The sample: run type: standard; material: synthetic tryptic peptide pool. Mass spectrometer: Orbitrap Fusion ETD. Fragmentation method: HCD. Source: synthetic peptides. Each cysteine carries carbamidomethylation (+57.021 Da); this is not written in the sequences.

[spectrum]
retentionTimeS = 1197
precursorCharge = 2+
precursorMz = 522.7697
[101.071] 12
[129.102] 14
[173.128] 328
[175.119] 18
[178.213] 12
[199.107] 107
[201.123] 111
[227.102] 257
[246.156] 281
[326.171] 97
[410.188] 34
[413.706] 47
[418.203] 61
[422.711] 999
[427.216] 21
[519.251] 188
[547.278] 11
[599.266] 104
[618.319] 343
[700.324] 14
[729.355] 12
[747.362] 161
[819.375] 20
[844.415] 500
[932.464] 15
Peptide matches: {"TVPEVTGDAR": "almost certain, 99%"}
Modified residues: none
Calculated monoisotopic mass: 1043.5247 Da
Precursor mass error: +0.1 ppm
Intensity explained: 97%
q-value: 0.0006
Neutral mass: 1043.525 Da
Stretches of unproven order: T1-V2, G7-D8
Peak assignments: y1 = 175.119, y2 = 246.156, y4 = 418.203, y5 = 519.251, y6 = 618.319, y7 = 747.362, y8 = 844.415, y8++ = 422.711, b2 = 201.123, b4 = 427.216, y7-H2O = 729.355, y8-H2O++ = 413.706, a2 = 173.128, int(PE-CO) = 199.107, int(PE) = 227.102, int(VPE) = 326.171, int(PEVTGD) = 599.266